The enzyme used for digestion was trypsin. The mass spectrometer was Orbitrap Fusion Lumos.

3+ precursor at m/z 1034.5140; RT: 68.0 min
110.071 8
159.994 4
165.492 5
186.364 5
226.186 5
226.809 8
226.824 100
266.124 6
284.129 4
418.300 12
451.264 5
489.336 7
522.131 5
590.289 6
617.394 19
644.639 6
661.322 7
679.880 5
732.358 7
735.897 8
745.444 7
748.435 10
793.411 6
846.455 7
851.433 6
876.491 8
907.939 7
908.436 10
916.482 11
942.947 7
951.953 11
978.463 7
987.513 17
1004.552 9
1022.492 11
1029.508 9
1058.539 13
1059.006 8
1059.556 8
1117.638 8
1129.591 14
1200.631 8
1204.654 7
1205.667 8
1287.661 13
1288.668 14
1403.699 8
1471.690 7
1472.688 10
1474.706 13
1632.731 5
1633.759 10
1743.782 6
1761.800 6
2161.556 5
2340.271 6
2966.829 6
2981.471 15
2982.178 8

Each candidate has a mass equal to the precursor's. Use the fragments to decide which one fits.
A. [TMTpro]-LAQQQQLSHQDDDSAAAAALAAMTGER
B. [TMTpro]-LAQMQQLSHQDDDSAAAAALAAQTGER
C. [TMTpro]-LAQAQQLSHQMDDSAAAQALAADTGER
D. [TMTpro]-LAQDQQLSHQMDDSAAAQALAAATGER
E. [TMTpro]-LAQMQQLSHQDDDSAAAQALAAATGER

Which one? B, [TMTpro]-LAQMQQLSHQDDDSAAAAALAAQTGER. Ion matches (b and y): 4 for A, 20 for B, 3 for C, 10 for D and 16 for E.

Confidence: 99%
Fragment matches:
b3: 617.394
y10: 987.513
y14 iso1: 1288.668
y12: 1129.591
y14: 1287.661
y11: 1058.539
b1: 418.300
y9: 916.482
b16++: 1022.492
b4: 748.435
b13++ iso1: 908.436
b6: 1004.552
b8 iso1: 1205.667
b7: 1117.638
immonium H: 110.071
b5: 876.491
y13: 1200.631
b13++: 907.939
y7: 732.358
b2: 489.336
b8: 1204.654
y6: 661.322
b14-NH3++: 942.947
b15-NH3++: 978.463
y18-NH3: 1743.782
y5: 590.289
y17: 1632.731